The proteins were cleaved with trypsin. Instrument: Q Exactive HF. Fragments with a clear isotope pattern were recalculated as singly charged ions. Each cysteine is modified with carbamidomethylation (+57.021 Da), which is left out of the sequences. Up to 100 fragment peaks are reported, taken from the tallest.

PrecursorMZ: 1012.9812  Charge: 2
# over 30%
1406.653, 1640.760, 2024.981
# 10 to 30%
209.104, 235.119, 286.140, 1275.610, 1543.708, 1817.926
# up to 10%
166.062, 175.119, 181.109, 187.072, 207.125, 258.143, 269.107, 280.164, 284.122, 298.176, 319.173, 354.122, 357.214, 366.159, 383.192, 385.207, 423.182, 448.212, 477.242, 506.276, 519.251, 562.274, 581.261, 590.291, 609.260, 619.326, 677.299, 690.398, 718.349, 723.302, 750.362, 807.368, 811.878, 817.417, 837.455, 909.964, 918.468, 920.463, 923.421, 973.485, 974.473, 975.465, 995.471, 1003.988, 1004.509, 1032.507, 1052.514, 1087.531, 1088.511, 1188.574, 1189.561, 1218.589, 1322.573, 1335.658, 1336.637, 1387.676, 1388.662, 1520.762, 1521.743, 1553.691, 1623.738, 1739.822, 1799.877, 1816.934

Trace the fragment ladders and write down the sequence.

Converting the precursor at m/z 1012.9812 (2+) to neutral mass gives 2023.948 Da.

y ladder, starting at 19.018 for water plus a proton, read from the C-terminus:
y1 175.119: +156.101 = R
y3 319.173: +144.054 = a mass that would fit G + S
y4 448.212: +129.039 = E
y5 519.251: +71.039 = A
y6 590.291: +71.040 = A
y7 718.349: +128.058 = Q
y8 817.417: +99.068 = V
y9 918.468: +101.051 = T
y10 1032.507: +114.039 = N
y11 1218.589: +186.082 = W
y12 1275.610: +57.021 = G
y13 1406.653: +131.043 = M
y14 1543.708: +137.055 = H
y15 1640.760: +97.052 = P
y16 1739.822: +99.062 = V
Gap between the last y ion and the whole peptide (MH+): 285.13 = a mass that would fit E + R, or V + W

b-ion ladder, read starting at the N-terminus, from a single proton (1.007):
b? 187.072: +186.065 = a mass that would fit W, or A + D, or E + G
b? 286.140: +99.068 = V
b? 385.207: +99.067 = V
b? 619.326: +234.119 = a mass that would fit A + Y, or F + S, or H + P
b? 750.362: +131.036 = M

Combined: (186.065 Da)VVPHMGWNTVQAAE(144.054 Da)R. These steps give only the mass of each gap.

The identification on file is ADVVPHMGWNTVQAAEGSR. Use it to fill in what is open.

AD accounts for the 186.065 gap (calc. 186.064).
GS accounts for the 144.054 gap (calc. 144.053).
Peptide mass: 2023.953 Da (calculated).

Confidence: confident, 99%
Peaks accounted for: 175.119 is y1+; 187.072 is b2+; 207.125 is int(PH-CO); 235.119 is int(PH); 258.143 is a3+; 269.107 is int(HM); 286.140 is b3+; 319.173 is y3+; 357.214 is a4+; 366.159 is int(PHM); 385.207 is b4+; 423.182 is int(PHMG); 448.212 is y4+; 519.251 is y5+; 590.291 is y6+; 609.260 is int(PHMGW); 619.326 is b6+; 718.349 is y7+; 723.302 is int(PHMGWN); 750.362 is b7+; 811.878 is y15-H2O++; 817.417 is y8+; 918.468 is y9+; 1003.988 is prec-H2O++; 1032.507 is y10+; 1218.589 is y11+; 1275.610 is y12+; 1406.653 is y13+; 1543.708 is y14+; 1623.738 is y15-NH3+; 1640.760 is y15+; 1739.822 is y16+